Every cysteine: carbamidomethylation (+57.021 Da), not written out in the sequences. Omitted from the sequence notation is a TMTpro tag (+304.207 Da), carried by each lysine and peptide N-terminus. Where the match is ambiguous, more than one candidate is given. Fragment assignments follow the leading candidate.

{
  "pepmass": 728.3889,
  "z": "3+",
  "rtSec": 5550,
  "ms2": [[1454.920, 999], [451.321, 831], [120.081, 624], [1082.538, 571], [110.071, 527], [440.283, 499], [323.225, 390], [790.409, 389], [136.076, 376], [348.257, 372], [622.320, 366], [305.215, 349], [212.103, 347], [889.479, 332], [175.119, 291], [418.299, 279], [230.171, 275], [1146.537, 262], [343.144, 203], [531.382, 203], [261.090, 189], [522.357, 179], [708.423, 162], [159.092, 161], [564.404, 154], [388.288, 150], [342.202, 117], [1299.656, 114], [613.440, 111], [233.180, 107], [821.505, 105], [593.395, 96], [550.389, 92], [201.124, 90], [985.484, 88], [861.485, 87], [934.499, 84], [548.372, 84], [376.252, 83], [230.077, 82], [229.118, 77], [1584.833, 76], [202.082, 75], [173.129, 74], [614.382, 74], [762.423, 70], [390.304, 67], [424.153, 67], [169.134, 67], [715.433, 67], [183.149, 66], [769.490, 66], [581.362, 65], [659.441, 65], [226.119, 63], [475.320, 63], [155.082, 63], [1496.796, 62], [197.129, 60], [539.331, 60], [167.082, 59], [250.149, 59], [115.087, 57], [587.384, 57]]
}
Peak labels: y1 = 451.321, y2 = 522.357, y3 = 593.395, y4 = 708.423, y5 = 821.505, b1 = 376.252, b3 = 622.320, b5 = 790.409, b6 = 889.479, a1 = 348.257, a6 = 861.485, int(PNM) = 343.144, tag ion = 305.215
Likeliest peptide: AMDPAVPNMMIDAAK
Match confidence: very strong, 99%
Modifications: only the fixed ones | Calculated mass: 2182.1445 Da | Mass error: +0.1 ppm | Explained intensity: 29% | Cleavages seen: 9 of 14 | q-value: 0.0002 | Precursor neutral mass: 2182.145 Da | Residues whose order the peaks leave open: M2-D3, P4-A5, P7-M10

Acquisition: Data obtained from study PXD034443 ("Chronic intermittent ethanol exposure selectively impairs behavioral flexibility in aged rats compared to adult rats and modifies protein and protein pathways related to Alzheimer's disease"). Organism of origin: Rattus norvegicus. Digestion was done with trypsin. Recorded on Q Exactive HF.